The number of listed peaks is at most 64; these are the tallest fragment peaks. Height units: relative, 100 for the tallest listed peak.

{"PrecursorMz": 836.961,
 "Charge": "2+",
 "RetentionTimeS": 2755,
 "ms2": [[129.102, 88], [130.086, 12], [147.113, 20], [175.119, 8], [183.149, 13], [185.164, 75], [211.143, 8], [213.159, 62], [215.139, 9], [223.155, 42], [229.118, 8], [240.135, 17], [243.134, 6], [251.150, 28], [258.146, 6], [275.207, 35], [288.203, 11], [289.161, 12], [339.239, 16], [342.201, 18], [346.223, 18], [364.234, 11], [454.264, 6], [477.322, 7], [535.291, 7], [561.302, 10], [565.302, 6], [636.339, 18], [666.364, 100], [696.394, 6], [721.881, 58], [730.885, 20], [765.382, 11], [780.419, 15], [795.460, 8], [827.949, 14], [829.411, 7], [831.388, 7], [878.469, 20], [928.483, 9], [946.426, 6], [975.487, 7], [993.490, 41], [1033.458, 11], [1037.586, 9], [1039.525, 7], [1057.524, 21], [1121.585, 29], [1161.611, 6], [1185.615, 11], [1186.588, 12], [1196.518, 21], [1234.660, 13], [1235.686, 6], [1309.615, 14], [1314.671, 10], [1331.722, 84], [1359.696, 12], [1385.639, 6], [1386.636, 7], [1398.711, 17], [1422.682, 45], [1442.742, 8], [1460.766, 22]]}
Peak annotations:
* 129.102 = y1-18
* 130.086 = y1-17
* 147.113 = y1
* 183.149 = PL-28 internal
* 185.164 = a2
* 211.143 = PL internal
* 213.159 = b2
* 215.139 = IE-28 internal
* 229.118 = VE internal
* 240.135 = EK-18 internal
* 243.134 = IE internal
* 258.146 = EK internal
* 275.207 = y2
* 339.239 = PLK internal
* 342.201 = b3
* 454.264 = PLKD internal
* 535.291 = y4
* 561.302 = y9^2
* 636.339 = y5
* 666.364 = y11^2
* 696.394 = PLKDIE internal
* 721.881 = y12-18^2
* 730.885 = y12^2
* 765.382 = y6
* 780.419 = y13^2
* 795.460 = b7
* 827.949 = prec-18^2
* 878.469 = y7
* 975.487 = y8-18
* 993.490 = y8
* 1037.586 = b9
* 1121.585 = y9
* 1234.660 = y10
* 1331.722 = y11
* 1398.711 = b12
* 1442.742 = y12-18
* 1460.766 = y12
Suggested sequence: IVEPLKDIETMEKK - 99%
Modified residues: none; Calculated monoisotopic mass: 1671.9117 Da; Intensity explained: 72%; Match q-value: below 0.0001; Protein's organism: Mus musculus; Observed mass: 1671.907 Da

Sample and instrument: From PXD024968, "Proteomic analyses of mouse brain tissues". The sample under study is from Mus musculus. Protein digestion was performed with trypsin. Fragment spectra were generated by HCD and measured on Q Exactive HF.